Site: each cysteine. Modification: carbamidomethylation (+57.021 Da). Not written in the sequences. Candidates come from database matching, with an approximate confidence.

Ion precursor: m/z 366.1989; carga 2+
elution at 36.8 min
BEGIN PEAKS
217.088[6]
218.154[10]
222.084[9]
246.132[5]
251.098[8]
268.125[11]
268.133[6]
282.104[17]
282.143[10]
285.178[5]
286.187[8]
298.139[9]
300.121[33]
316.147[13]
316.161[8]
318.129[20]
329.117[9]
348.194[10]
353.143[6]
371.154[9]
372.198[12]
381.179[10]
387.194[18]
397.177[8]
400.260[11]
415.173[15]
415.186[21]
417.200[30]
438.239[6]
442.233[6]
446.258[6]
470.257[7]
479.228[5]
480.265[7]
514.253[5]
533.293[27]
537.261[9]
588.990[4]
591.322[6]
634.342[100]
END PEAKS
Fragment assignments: 218.15 [y_2 +AK], 446.26 [y_4 +EV], 533.29 [y_5 +S], 634.34 [y_6 +T], 415.19 [b_4], 514.25 [b_5 +V], 268.13 [b_3-18], 397.18 [b_4-18], 300.12 [internal TSE-18], 318.13 [internal TSE], 417.20 [internal TSEV]
ID: PTSEVAK
Confidence: near certain
Backbone bonds with an ion: 5 of 6
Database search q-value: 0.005
Protein match: Thioredoxin (CCNA_00109, A0A0H3C5Z7)
Taxon: Caulobacter vibrioides
Neutral mass: 730.383 Da
Cleavage: one end was not made by the enzyme
Order not shown by the fragments: A6-K7

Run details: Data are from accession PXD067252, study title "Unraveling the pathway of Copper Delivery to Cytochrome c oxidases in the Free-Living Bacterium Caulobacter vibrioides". The biological source of the sample is Caulobacter vibrioides NA1000. Conditions of this sample: strain: NA1000; material: whole cells. Digested with trypsin. The mass spectrometer used for acquisition was timsTOF Pro.